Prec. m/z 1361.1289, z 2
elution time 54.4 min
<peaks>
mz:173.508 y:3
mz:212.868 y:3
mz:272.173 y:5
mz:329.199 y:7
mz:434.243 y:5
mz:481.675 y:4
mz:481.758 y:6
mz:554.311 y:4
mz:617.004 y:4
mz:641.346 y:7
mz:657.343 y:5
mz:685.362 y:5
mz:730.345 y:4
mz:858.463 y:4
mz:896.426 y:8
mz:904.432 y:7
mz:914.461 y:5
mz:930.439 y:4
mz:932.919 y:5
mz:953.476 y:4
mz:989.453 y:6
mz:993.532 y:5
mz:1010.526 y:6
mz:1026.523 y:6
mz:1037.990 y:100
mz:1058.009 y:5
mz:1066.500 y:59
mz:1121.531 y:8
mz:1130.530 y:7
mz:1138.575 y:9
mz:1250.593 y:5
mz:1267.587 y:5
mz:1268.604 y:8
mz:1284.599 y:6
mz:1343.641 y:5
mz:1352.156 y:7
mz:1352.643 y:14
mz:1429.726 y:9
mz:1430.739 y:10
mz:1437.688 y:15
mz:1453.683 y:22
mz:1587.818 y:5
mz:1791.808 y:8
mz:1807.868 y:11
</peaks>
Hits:
1. GFSGLQGPP(ox)GP(ox)P(ox)GSP(ox)GEQGPSGASGPAGPR (prob. 0.35)
2. GFSGLQGP(ox)P(ox)GPP(ox)GSP(ox)GEQGPSGASGPAGPR (prob. 0.05)
The doubt is over which residue is modified.
Neutral mass: 2720.243 Da
Annotation (best match): 272.173 y2; 329.199 y3; 554.311 y6; 641.346 y7; 953.476 y11; 1010.526 y12; 1138.575 y13; 1437.688 y16; 1807.868 y20; 904.432 y20^2; 932.919 y21^2; 989.453 y22^2; 1037.990 y23^2; 1066.500 y24^2; 1130.530 y25^2; 914.461 b10; 1284.599 b14; 1121.531 y13-17; 1250.593 y14-17; 896.426 b10-18; 1267.587 b14-17; 1352.156 precursor-18^2; 1352.643 precursor-17^2

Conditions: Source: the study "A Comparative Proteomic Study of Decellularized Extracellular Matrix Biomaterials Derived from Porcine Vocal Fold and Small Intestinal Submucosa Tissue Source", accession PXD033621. The sample was prepared from Sus scrofa. Experimental condition: material: small intestinal submucosa; treatment: decellularized (commercial). Digestion of the proteins employed trypsin. What were the spectra measured on? Orbitrap Fusion.